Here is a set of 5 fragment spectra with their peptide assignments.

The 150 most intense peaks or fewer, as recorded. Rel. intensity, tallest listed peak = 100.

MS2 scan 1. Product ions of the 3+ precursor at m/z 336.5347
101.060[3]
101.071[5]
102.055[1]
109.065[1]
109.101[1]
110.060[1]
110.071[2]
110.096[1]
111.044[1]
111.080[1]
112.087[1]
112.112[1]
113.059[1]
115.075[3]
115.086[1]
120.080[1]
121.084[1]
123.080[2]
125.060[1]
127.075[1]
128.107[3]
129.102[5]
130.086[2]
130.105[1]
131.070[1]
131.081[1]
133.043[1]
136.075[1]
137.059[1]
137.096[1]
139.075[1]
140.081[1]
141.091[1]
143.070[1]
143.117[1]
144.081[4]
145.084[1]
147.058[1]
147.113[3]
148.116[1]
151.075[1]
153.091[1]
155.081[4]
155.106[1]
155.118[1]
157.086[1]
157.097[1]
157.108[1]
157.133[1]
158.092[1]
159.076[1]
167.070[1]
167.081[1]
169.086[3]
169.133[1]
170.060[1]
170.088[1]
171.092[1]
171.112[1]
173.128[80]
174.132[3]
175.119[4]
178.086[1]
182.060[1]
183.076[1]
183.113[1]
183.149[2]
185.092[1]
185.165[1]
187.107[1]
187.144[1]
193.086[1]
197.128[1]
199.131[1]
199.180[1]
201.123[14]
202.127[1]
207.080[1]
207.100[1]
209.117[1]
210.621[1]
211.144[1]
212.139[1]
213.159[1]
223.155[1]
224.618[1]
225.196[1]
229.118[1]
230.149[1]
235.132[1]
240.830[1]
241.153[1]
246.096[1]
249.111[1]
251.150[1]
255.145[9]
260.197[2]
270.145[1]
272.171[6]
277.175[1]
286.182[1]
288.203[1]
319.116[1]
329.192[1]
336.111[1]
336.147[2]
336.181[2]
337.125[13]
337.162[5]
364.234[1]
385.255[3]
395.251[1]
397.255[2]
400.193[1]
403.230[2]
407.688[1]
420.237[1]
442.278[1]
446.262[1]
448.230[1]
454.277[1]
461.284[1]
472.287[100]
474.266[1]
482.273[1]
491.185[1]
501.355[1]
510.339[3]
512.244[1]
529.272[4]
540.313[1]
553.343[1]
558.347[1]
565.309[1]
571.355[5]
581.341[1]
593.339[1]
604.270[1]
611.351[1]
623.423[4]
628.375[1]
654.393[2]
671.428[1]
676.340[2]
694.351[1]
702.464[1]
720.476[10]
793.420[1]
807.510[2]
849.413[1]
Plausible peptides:
1. EASPIIHLK, 90%
Molecular formula: C46H78N12O13
Intensity explained: 10%
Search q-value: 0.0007
Residues the ladder does not order: E1-A2
What each peak is: y6 (720.476), y1-H2O (129.102), y5 (623.423), y4 (510.339), y1 (147.113), immonium H (110.071), y1-NH3 (130.086), y2 (260.197), y7 (807.510), y3 (397.255), b2-H2O (183.076), a1 (102.055), y6+++ (240.830), y1 isotope (148.116), y1-H2O isotope (130.105), y3++ (199.131), y7-H2O++ (395.251)

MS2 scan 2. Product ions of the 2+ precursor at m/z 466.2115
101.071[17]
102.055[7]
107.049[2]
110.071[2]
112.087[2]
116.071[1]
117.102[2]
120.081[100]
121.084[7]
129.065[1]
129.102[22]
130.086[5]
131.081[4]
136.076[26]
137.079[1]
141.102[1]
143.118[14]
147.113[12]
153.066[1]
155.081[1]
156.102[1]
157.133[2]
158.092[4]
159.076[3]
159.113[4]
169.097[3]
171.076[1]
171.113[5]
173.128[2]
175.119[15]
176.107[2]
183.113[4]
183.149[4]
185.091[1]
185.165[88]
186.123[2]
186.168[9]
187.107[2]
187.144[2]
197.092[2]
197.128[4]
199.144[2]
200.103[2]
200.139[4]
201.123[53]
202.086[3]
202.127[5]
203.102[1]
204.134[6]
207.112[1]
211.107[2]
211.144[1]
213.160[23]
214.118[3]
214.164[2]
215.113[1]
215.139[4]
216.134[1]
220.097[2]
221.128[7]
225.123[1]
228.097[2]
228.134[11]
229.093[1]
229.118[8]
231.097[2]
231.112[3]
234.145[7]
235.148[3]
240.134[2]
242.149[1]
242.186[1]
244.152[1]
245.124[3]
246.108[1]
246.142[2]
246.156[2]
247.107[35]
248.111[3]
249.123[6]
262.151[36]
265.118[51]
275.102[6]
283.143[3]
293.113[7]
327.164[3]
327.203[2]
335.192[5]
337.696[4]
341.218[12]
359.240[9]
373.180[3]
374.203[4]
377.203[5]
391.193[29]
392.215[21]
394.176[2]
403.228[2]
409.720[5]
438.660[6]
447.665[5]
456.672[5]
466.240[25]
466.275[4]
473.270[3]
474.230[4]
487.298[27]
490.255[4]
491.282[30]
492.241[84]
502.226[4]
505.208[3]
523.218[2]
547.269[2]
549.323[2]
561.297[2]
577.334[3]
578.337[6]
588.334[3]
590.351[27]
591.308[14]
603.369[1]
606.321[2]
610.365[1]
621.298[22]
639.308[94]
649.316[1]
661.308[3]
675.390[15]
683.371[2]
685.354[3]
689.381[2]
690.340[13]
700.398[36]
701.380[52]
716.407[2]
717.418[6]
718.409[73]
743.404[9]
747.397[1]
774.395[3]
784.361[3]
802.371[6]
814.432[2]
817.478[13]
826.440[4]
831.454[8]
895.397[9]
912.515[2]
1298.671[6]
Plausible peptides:
1. EYFTESR, 99%
Molecular formula: C41H58N10O15
Intensity explained: 35%
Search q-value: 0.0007
Residues the ladder does not order: none
What each peak is: immonium F (120.081), y5 (639.308), y4 (492.241), a2 (265.118), y2 (262.151), y3 (391.193), immonium Y (136.076), y5-H2O (621.298), y1 (175.119), b2 (293.113), immonium F isotope (121.084), a1 (102.055), b2-H2O (275.102), y6 (802.371), y4-H2O (474.230), y1-NH3 (158.092), y2-NH3 (245.124), y3-H2O (373.180), y6-H2O (784.361), b4-H2O (523.218), immonium R-NH3 (112.087), immonium Y isotope (137.079)

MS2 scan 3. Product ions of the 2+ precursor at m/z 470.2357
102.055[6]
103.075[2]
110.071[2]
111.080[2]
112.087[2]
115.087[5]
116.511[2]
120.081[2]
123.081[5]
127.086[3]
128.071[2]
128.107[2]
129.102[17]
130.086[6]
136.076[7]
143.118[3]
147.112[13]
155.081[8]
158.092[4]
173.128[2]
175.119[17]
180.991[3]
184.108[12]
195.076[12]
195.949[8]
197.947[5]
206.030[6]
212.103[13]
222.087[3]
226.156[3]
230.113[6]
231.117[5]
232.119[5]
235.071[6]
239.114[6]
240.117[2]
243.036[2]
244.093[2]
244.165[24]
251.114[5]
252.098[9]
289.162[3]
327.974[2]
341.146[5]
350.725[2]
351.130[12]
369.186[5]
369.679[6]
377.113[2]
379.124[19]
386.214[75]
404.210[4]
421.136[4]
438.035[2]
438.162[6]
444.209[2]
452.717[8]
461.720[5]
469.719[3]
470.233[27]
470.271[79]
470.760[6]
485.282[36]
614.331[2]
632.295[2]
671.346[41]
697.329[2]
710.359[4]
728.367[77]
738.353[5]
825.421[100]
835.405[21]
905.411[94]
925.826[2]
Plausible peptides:
1. NPGGEVPNR, 99%
Molecular formula: C38H62N14O14
Intensity explained: 53%
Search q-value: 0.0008
Residues the ladder does not order: none
What each peak is: y8 (825.421), y7 (728.367), y3 (386.214), y6 (671.346), y4 (485.282), parent++ (470.233), y1 (175.119), b2 (212.103), a2 (184.108), b2-NH3 (195.076), b3-NH3 (252.098), internal PG (155.081), immonium E (102.055), b5-NH3 (438.162), parent-NH3++ (461.720), internal PGGE (341.146), b3-H2O (251.114), y3-NH3 (369.186), y8-H2O++ (404.210), y7-H2O (710.359), y1-NH3 (158.092), y2 (289.162), internal PG-CO (127.086), internal GGE (244.093), immonium R-NH3 (112.087), y5 (614.331)

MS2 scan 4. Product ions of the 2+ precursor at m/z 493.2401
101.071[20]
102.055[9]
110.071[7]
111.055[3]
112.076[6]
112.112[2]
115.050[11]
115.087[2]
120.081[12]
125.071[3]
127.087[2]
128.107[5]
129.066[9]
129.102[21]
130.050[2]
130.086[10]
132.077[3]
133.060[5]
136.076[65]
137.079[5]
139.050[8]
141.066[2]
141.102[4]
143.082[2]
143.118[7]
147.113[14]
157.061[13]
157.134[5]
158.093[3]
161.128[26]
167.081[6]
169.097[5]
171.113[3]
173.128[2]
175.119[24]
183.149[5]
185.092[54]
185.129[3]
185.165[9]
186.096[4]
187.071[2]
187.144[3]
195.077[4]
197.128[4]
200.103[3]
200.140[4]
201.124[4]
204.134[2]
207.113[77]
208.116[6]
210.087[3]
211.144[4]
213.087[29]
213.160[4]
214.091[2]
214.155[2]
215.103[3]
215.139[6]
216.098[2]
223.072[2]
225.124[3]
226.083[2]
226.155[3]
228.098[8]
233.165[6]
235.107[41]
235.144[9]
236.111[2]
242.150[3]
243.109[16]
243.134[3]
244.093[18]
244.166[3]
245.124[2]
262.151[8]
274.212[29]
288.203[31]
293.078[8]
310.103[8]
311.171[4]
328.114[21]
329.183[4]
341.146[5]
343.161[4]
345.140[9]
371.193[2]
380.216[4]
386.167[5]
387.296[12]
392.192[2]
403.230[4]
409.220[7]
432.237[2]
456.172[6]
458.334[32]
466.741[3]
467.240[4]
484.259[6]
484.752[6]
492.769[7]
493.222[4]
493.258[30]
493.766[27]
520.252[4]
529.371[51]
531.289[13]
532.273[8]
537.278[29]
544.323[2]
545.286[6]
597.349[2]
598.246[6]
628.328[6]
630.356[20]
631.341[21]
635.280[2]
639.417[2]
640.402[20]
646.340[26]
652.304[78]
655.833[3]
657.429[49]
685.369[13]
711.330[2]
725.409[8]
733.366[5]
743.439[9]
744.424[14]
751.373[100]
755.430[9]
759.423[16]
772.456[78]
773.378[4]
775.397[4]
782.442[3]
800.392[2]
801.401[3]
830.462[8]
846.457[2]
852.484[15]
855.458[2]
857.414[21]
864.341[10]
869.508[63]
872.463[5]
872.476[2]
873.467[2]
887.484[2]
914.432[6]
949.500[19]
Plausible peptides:
1. AYVDQFSR, 99%
Molecular formula: C44H64N12O14
Intensity explained: 29%
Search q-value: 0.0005
Residues the ladder does not order: none
What each peak is: y6 (751.373), y5 (652.304), a2 (207.113), immonium Y (136.076), b2 (235.107), y4 (537.278), y1 (175.119), immonium Q (101.071), immonium F (120.081), y2 (262.151), y3 (409.220), a2 isotope (208.116), y7 (914.432), y6-H2O (733.366), immonium Y isotope (137.079), y4-NH3 (520.252), internal VDQ (343.161), y1-NH3 (158.093), y3-NH3 (392.192), b2 isotope (236.111), y5-NH3 (635.280), y2-NH3 (245.124)

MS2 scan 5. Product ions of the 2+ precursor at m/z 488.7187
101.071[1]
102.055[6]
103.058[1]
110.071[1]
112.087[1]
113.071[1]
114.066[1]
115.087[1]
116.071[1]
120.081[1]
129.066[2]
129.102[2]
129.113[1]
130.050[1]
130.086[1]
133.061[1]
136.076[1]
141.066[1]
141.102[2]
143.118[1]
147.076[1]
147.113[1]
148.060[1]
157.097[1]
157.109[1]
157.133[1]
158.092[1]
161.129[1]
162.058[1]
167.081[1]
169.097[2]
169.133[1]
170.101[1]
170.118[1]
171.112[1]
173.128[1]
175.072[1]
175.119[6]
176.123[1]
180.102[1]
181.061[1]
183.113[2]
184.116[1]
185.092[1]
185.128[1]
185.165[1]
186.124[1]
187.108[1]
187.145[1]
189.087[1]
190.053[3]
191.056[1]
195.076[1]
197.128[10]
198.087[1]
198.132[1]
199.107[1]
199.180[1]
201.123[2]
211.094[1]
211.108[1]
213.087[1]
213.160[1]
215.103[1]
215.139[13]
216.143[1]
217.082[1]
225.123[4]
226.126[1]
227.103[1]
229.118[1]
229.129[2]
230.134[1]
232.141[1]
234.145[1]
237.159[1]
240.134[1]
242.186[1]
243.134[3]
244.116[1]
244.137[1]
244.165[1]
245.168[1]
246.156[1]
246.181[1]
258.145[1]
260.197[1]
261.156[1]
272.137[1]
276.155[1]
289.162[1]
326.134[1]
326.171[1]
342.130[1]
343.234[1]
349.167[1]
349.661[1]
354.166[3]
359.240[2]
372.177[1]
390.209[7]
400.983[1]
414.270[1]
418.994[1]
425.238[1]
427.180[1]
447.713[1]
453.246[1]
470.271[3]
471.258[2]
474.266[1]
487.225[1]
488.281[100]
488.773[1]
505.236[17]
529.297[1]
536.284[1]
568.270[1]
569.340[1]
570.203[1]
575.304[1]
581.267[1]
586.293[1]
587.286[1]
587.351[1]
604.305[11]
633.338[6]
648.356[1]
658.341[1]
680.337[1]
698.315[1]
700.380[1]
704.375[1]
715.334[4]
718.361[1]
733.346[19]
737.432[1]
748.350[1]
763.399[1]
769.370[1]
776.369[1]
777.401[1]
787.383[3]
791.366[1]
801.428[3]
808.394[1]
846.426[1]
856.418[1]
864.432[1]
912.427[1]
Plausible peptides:
1. (ac)-M(ox)EEDAPVK, 90%
Molecular formula: C40H65N9O17S
Intensity explained: 7%
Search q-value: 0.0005
Residues the ladder does not order: none
What each peak is: immonium E (102.055), b1 (190.053), y7 (787.383), y1-H2O (129.102), y1 (147.113), y3 (343.234), y4 (414.270), y1-NH3 (130.086), y5 (529.297), y7-H2O (769.370), a1 (162.058), y6 (658.341), b5-CH4SO (570.203), immonium E isotope (103.058), b1 isotope (191.056), y2 (246.181)

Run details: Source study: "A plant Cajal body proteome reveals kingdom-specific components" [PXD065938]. The sample was taken from Nicotiana benthamiana. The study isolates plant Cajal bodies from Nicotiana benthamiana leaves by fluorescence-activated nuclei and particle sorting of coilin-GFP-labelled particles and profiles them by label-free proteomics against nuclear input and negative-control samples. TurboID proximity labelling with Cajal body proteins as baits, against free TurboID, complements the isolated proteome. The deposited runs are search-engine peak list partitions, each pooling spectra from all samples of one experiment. Proteolysis was carried out with trypsin. Processing: isotope clusters collapsed and converted to charge 1; other peaks left as measured.